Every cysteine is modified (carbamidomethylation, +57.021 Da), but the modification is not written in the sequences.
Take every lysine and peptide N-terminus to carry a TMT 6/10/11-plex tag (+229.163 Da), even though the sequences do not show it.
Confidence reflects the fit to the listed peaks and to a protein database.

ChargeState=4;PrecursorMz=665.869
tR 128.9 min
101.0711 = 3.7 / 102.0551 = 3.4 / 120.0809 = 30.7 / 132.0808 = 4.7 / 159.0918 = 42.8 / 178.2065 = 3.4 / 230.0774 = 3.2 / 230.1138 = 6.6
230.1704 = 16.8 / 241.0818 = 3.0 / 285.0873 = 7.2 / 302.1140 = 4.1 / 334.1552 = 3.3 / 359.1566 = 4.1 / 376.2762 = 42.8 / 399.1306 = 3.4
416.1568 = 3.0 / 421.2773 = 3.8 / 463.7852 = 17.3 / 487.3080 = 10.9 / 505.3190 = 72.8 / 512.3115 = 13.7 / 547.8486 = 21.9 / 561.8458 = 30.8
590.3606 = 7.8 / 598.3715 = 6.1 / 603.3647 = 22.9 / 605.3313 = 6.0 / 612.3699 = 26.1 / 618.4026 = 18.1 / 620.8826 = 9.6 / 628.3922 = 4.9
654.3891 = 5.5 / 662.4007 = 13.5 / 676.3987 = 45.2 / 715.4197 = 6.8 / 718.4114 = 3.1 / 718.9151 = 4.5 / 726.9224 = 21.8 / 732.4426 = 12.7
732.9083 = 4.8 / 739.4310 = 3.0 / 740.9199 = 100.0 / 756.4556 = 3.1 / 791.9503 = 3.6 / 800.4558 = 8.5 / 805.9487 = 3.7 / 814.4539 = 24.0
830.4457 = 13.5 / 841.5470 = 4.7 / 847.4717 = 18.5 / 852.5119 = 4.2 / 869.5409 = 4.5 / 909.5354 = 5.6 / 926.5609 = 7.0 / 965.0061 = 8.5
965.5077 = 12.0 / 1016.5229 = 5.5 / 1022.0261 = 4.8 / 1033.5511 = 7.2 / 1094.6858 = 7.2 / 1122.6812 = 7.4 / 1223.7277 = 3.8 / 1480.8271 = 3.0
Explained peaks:
y1 +K	376.2762
y2 +E	505.3190
y3 +L	618.4026
y4 +N	732.4426
y5 +D	847.4717
y6 +W	1033.5511
b3 +LRE	628.3922
b4 +Q	756.4556
b5 +I	869.5409
b6 +G	926.5609
b6++	463.7852
b7++ +P	512.3115
b8 +V	1122.6812
b8++	561.8458
b9 +T	1223.7277
b9++	612.3699
b10++ +Q	676.3987
b11 +E	1480.8271
b11++	740.9199
b12++ +F	814.4539
b14++ +WD	965.0061
b15++ +N	1022.0261
y2-H2O	487.3080
y4-NH3	715.4197
y5-NH3	830.4457
y6-NH3	1016.5229
b4-NH3	739.4310
b5-NH3	852.5119
b6-NH3	909.5354
b9-H2O++	603.3647
a5	841.5470
a8	1094.6858
internal DN	230.0774
internal TQ	230.1138
internal WD	302.1140
internal FW	334.1552
internal TQE	359.1566
internal WDN	416.1568
imm Q	101.0711
imm E	102.0551
imm F	120.0809
imm W	159.0918
cleaved tag	230.1704
b14++ M+1	965.5077
Best candidate: LREQIGPVTQEFWDNLEK (confidence 99%)
Molecular formula: C115[13C]8H192N28[15N]2O35
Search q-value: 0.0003
Protein's organism: Felis catus
Neutral mass: 2659.447 Da
Order not fixed by the main ion series: L1-E3

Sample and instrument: Sample organism: Felis catus. Automated serum protein digestion on a liquid handler; nano RP-LC (C18, 50 cm, 180 min) on Orbitrap Fusion Lumos, positive DDA with HCD; cohort 2 used Vanquish Neo and FAIMS Pro (CV -45/-60/-75 V). Digestion protease: trypsin. Spectrometer: Orbitrap Fusion Lumos.